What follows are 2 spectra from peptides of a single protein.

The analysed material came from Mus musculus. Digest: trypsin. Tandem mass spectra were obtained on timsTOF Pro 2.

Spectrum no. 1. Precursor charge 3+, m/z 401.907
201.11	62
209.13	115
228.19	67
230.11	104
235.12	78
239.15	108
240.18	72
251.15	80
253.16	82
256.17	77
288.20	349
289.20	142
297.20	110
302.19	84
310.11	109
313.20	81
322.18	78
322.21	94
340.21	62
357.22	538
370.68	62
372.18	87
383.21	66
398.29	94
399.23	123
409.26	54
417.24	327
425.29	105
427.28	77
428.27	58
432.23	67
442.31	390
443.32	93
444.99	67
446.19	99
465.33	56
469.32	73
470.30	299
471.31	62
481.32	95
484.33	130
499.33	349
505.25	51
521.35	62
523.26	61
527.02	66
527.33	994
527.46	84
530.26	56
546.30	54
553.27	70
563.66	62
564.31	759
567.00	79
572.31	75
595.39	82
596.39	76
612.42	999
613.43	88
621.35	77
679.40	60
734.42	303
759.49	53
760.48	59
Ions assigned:
m/z 288.20: y2
m/z 417.24: y3
m/z 209.13: y3^2
m/z 564.31: y4
m/z 734.42: y6
m/z 256.17: b2
m/z 357.22: b3
m/z 470.30: b4
m/z 527.33: b5
m/z 399.23: y3-18
m/z 546.30: y4-18
m/z 239.15: b2-17
m/z 228.19: a2
m/z 442.31: a4
m/z 499.33: a5
Proposed sequence: RVTLGLFELR
Assignment confidence: almost certain, 99%

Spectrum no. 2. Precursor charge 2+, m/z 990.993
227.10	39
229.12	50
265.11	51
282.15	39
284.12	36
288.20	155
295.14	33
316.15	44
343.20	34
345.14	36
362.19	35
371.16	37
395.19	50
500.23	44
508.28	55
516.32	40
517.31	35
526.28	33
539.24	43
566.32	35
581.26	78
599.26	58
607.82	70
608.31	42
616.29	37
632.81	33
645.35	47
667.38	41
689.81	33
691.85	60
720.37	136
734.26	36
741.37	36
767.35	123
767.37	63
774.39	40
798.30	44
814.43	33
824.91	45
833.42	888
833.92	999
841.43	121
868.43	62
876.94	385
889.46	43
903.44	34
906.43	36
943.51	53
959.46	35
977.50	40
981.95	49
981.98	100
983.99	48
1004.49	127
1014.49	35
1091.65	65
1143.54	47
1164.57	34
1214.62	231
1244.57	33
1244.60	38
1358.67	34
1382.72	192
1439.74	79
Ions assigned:
m/z 288.20: y2
m/z 516.32: y4
m/z 645.35: y5
m/z 774.39: y6
m/z 903.44: y7
m/z 1004.49: y8
m/z 1214.62: y10
m/z 607.82: y10^2
m/z 1382.72: y12
m/z 691.85: y12^2
m/z 1439.74: y13
m/z 720.37: y13^2
m/z 833.42: y15^2
m/z 876.94: y16^2
m/z 229.12: b2
m/z 316.15: b3
m/z 599.26: b6
m/z 767.35: b8
m/z 977.50: b10
m/z 824.91: y15-17^2
m/z 868.43: y16-17^2
m/z 395.19: b4-18
m/z 581.26: b6-18
m/z 959.46: b10-18
m/z 981.98: p-18^2
m/z 227.10: int(PE)
m/z 284.12: int(PEG)
m/z 371.16: int(SPEG)
m/z 833.92: y15^2 iso1
Proposed sequence: DLSPEGPAPLTEEELDLR
Assignment confidence: almost certain, 99%

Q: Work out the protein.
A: GEM-interacting protein (Gmip, Q6PGG2).

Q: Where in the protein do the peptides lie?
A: DLSPEGPAPLTEEELDLR (73-90), RVTLGLFELR (313-322).

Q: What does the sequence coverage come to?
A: 3%, that is 28 of 971 residues.